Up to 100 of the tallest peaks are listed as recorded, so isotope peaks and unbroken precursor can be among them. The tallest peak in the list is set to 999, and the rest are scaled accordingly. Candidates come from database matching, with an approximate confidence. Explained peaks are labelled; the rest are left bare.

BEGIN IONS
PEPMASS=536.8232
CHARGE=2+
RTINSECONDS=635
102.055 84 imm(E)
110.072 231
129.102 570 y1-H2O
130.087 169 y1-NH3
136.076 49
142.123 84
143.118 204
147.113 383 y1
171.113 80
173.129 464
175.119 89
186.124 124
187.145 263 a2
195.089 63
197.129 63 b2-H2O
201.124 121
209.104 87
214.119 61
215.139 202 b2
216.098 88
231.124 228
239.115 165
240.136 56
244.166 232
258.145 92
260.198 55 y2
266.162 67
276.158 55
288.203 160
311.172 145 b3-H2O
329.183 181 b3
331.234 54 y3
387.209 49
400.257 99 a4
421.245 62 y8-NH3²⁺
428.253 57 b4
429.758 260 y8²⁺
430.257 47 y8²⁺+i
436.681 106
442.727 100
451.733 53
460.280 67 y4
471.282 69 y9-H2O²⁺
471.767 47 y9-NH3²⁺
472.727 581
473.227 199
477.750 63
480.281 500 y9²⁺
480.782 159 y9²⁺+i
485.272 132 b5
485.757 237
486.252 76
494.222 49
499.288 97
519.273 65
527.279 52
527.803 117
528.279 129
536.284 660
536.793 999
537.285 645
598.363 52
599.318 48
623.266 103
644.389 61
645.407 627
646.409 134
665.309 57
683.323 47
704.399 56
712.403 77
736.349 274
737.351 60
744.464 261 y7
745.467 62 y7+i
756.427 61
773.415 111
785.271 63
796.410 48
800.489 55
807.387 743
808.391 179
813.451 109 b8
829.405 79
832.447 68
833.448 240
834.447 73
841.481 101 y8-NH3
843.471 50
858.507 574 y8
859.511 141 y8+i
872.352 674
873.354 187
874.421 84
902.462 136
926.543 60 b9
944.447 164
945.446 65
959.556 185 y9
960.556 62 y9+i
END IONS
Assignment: LTNVGKEALK
Confidence in the match: 0.99
Modifications: none
Molecular formula: C47H85N13O15
Error: +2.8 ppm
Explained intensity: 31%
Bonds covered: 9 of 9
From protein: Uncharacterized protein (MMP0752, Q6LZ77)
Location: 74-83
Organism: Methanococcus maripaludis
Observed mass: 1071.632 Da

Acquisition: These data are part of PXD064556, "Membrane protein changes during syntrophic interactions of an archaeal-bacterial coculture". The study covers Nitratidesulfovibrio vulgaris str. Hildenborough and Methanococcus maripaludis S2. Enzymatic digestion was performed using trypsin. Acquisition: HCD on Orbitrap Exploris 480.